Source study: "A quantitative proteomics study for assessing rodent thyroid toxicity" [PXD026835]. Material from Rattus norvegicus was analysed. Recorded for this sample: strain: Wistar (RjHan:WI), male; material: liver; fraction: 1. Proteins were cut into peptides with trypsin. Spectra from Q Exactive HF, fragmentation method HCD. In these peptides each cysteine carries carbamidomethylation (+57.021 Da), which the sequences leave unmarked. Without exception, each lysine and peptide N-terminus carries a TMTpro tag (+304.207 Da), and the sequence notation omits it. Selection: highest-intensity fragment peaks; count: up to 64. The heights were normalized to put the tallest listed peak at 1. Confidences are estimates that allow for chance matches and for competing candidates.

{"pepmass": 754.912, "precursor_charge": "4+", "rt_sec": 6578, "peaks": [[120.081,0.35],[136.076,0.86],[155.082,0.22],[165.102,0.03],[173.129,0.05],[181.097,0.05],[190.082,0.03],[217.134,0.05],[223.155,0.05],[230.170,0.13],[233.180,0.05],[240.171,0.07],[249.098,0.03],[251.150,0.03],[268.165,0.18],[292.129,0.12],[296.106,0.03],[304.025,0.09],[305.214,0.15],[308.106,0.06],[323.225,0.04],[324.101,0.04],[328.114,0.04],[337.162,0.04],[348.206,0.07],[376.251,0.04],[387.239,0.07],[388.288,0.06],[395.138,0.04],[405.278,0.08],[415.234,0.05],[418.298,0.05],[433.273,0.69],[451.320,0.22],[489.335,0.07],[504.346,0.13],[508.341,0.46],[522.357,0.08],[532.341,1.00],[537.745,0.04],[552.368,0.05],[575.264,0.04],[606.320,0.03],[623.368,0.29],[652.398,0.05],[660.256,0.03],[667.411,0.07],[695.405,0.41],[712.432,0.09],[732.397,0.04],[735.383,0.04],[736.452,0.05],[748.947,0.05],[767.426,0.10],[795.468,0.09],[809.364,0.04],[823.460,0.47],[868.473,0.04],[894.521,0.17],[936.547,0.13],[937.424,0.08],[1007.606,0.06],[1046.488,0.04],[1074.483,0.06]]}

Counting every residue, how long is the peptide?
It has 21 residues.

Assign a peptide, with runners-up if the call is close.
  QVYQLPGLFCYAQHIASIDGK [high, 99%]

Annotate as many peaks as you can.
{"y1": 451.320, "y2": 508.341, "y3": 623.368, "y4": 736.452, "y6": 894.521, "y7": 1007.606, "b1": 433.273, "b2": 532.341, "b3": 695.405, "b4": 823.460, "b5": 936.547, "a1": 405.278, "a2": 504.346, "a3": 667.411, "a4": 795.468, "int PG": 155.082, "int HI-CO": 223.155, "int HI": 251.150, "int LPG": 268.165, "int YQ": 292.129, "int CY-CO": 296.106, "int FC": 308.106, "int CY": 324.101, "int AQH": 337.162, "int CYA": 395.138, "int PGLF": 415.234, "int PGLFC": 575.264, "Imm-F": 120.081, "Imm-Y": 136.076, "cleaved tag": 305.214}

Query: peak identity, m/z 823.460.
At m/z 823.460: b4, corresponding to the first 4 residues (QVYQ), charge 1+.

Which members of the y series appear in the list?
y1, y2, y3, y4, y6 and y7.

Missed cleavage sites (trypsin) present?
It has none.